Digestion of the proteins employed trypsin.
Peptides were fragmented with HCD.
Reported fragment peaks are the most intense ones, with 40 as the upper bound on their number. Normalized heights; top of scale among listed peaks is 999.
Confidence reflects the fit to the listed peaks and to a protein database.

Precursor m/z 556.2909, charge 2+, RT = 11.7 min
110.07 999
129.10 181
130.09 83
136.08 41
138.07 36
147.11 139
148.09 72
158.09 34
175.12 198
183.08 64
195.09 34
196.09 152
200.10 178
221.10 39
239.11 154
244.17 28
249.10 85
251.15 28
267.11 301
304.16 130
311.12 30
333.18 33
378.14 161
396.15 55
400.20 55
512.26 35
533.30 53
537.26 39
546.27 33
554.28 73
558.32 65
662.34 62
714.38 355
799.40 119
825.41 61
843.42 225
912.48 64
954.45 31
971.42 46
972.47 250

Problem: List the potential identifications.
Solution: AQIHESLGEK
How sure: 99%

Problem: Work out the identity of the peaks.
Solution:
110.07 → imm. H
129.10 → y1-H2O
130.09 → y1-NH3
147.11 → y1
183.08 → b2-NH3
200.10 → b2
333.18 → y3
400.20 → y7++
512.26 → y9-NH3++
533.30 → y5
662.34 → y6
799.40 → y7
912.48 → y8

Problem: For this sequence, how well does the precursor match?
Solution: The computed m/z is 556.2907; the error is therefore +0.3 ppm.

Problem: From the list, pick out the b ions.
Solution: b2.